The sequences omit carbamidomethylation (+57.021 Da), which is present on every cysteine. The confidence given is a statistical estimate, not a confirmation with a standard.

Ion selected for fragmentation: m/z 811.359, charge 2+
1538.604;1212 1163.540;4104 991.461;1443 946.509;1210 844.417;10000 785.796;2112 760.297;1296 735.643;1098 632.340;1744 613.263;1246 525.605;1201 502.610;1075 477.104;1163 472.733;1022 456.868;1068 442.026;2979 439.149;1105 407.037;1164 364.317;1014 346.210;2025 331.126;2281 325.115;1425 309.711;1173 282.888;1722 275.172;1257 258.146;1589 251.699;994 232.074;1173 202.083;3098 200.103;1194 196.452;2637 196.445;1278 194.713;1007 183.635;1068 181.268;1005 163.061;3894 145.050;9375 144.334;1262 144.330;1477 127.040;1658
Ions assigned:
- 202.083: b2
- 258.146: y2-NH3
- 275.172: y2
- 331.126: b3
- 346.210: y3
- 613.263: b6-H2O
- 632.340: y6
- 760.297: b7-H2O
- 844.417: y8
- 991.461: y9
- 1163.540: y11
Candidate peptides:
* NSEQATM[Oxidation]PDNTAAQK, near certain, 99%
Share of listed intensity explained: 38%; Bonds covered: 8 of 14; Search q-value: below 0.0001; Precursor neutral mass: 1620.703 Da

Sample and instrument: Sample source (organism): Sparus aurata. Digested with trypsin. The instrument in this experiment was Q Exactive.